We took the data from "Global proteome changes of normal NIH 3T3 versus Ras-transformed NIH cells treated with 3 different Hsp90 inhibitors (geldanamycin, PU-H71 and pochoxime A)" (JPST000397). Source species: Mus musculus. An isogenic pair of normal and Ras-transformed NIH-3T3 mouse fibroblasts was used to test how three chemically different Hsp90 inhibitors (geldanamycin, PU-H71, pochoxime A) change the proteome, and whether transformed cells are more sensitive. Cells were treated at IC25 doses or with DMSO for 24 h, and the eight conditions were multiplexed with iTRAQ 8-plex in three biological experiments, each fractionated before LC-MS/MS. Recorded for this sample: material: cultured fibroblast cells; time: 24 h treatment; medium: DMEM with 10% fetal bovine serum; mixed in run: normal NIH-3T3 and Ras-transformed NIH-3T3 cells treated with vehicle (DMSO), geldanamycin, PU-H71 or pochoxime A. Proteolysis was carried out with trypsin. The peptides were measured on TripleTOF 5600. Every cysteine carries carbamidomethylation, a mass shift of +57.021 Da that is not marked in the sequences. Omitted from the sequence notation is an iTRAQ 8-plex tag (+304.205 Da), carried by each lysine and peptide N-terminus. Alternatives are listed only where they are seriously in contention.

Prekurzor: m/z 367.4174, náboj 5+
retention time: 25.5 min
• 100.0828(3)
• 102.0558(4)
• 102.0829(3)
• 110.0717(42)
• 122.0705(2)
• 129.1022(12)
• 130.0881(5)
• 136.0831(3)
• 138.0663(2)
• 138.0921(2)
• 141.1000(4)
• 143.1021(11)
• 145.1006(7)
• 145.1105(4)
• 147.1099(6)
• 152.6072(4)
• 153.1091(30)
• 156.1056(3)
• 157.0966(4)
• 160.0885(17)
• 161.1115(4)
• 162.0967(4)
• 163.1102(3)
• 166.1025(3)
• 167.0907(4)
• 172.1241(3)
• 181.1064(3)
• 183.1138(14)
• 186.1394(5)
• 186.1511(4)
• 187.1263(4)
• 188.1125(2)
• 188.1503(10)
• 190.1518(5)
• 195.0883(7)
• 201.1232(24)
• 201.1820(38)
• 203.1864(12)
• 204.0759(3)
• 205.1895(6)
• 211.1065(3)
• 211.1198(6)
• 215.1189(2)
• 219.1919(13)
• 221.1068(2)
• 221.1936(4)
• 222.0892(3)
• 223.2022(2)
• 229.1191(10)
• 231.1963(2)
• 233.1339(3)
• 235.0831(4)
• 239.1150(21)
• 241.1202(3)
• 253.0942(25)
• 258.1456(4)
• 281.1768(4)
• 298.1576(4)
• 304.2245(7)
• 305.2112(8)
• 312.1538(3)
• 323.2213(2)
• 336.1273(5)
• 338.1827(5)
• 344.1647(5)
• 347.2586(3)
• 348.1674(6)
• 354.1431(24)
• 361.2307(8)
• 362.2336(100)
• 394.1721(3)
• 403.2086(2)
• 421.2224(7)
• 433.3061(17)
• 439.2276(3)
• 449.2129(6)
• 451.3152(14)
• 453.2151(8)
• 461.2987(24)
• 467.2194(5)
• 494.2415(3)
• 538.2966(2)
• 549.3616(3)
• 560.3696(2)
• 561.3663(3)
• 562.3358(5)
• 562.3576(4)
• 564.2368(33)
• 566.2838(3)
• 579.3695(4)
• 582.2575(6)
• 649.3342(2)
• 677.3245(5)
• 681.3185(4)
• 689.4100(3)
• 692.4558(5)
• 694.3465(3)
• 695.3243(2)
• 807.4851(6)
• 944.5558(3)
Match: GVVEVTHDLQK (very strong)
PTMs: only the fixed ones
Theoretical neutral mass: 1832.0617 Da
Bond coverage: 9 of 10
Organism: Mus musculus
Order not fixed by the main ion series: V5-T6
Peaks accounted for:
362.23 b1
110.07 Imm-H
461.30 b2
433.31 a2
451.32 y1
305.21 intact tag
807.49 y4
338.18 internal-VTH
692.46 y3
467.22 internal-EVTH
562.36 y2-NH3
102.06 Imm-E
579.37 y2
561.37 y2-H2O
689.41 b4
944.56 y5
560.37 b3